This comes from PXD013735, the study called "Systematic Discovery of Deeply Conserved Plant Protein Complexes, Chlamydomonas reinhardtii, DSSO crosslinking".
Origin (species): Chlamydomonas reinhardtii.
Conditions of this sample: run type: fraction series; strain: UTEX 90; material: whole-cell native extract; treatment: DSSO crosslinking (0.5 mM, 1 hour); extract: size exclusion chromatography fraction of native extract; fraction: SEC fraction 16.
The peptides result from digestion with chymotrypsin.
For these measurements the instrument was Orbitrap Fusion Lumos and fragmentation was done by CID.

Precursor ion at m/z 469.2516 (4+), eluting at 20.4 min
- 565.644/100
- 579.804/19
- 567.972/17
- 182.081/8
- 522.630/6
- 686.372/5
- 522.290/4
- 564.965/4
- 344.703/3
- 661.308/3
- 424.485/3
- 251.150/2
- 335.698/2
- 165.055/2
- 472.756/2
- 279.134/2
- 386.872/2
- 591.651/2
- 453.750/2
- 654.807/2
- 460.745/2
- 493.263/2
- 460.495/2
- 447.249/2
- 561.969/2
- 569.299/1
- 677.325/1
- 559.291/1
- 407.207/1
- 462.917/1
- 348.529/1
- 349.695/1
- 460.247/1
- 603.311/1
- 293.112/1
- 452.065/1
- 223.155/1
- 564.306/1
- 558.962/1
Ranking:
1) TATKNSLDVARASGAKHF [probable, 90%]
Modified residues: none | Molecular formula: C80H132N26O26 | Calculated monoisotopic mass: 1872.9806 Da | Intensity explained: 23% | Cleavages seen: 6 of 17
Assignments:
y10(3+)	348.529
b7-H2O(2+)	349.695
y11(3+)	386.872
b8-H2O(2+)	407.207
y9(2+)	472.756
y10(2+)	522.290
y16(3+)	567.972
y11(2+)	579.804
y17(3+)	591.651
b6	603.311